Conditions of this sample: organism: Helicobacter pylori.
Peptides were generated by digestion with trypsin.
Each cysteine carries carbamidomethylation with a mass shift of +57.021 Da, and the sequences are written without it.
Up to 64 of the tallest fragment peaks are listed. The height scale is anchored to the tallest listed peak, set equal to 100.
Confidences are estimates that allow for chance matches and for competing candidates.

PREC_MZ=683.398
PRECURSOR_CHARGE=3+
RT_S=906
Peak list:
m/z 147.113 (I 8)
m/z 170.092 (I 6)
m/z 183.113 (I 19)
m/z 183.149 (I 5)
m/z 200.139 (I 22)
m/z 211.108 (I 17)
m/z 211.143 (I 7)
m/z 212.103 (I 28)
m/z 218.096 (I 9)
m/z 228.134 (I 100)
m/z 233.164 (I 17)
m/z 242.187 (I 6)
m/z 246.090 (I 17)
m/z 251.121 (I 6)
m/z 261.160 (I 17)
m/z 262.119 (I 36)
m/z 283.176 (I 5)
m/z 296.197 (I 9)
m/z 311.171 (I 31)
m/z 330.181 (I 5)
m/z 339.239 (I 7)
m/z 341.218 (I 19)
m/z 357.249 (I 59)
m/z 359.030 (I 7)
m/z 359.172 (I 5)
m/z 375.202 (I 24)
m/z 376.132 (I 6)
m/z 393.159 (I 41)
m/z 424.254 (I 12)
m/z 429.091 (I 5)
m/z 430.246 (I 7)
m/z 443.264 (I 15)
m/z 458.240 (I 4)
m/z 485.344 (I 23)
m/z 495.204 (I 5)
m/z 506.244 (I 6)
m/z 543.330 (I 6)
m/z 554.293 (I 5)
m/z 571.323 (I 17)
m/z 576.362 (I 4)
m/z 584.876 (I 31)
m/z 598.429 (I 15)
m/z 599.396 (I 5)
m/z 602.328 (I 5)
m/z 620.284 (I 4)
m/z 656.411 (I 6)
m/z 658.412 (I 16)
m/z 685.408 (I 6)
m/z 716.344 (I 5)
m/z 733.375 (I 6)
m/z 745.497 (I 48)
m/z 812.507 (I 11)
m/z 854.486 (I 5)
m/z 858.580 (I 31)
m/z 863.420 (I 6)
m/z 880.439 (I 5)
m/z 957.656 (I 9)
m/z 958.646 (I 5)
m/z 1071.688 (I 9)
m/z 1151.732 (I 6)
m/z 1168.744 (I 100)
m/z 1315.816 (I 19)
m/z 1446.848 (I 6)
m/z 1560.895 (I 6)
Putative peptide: INLFNMFPNVIFLKPLK (confidence 0.70) / INLFNMFPNVIFIKPLK (confidence 0.25)
Peak labels for the first candidate:
| m/z | ion |
|---|---|
| 1168.744 | y10 |
| 228.134 | b2 |
| 357.249 | y3 |
| 745.497 | y6 |
| 393.159 | internal FNM |
| 262.119 | internal FN |
| 311.171 | internal PNV |
| 858.580 | y7 |
| 584.876 | y10(2+) |
| 212.103 | internal PN |
| 375.202 | internal NLF |
| 485.344 | y4 |
| 200.139 | a2 |
| 341.218 | b3 |
| 1315.816 | y11 |
| 261.160 | internal LF |
| 571.323 | internal PNVIF |
| 246.090 | internal NM |
| 211.108 | b2-NH3 |
| 233.164 | internal LF-CO |
| 658.412 | y11(2+) |
| 598.429 | y5 |
| 424.254 | internal PNVI |
| 1071.688 | y9 |
| 218.096 | internal NM-CO |
| 957.656 | y8 |
| 147.113 | y1 |
| 339.239 | y3-H2O |
| 211.143 | internal PL |
| 733.375 | b6 |
| 242.187 | y2-H2O |
| 1560.895 | y13 |
| 506.244 | internal LFNM |
| 1446.848 | y12 |
| 716.344 | b6-NH3 |
| 183.149 | internal PL-CO |
| 854.486 | y14(2+) |
| 602.328 | b5 |
| 880.439 | b7 |
| 359.172 | internal FPN |
| 576.362 | y10-NH3(2+) |
| 458.240 | internal FPNV |